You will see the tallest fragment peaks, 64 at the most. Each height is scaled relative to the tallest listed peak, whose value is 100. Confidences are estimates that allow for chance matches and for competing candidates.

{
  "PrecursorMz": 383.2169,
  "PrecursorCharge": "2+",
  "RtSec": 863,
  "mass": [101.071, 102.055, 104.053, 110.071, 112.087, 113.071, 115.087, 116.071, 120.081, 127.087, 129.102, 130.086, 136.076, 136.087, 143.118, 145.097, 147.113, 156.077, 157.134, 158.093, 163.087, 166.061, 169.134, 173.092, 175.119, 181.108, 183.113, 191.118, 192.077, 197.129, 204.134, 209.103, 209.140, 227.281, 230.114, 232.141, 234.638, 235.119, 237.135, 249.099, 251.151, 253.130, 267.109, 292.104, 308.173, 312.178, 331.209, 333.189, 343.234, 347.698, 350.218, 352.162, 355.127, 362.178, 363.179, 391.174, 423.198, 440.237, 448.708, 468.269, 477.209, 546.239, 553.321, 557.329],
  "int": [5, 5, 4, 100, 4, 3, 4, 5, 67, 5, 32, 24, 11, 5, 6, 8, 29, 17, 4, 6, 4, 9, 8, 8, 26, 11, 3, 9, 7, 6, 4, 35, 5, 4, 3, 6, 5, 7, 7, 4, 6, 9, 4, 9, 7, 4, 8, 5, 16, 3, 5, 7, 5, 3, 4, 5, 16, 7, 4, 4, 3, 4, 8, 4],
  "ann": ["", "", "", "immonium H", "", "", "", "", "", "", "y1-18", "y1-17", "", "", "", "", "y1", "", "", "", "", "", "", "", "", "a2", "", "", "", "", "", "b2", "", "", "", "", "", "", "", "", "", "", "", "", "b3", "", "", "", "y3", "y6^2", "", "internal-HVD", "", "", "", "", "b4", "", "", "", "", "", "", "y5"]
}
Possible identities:
#1 AHVDPVK	fairly high, 95%
Elemental formula: C34H56N10O10
Precursor error: +1.5 ppm
Intensity explained: 43%
Backbone bonds with an ion: 5 of 6
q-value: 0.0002
Measured neutral mass: 764.419 Da
Cleavage: one end was not made by the enzyme

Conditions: Peptides were produced with trypsin as the protease. The peptide ions were fragmented by HCD.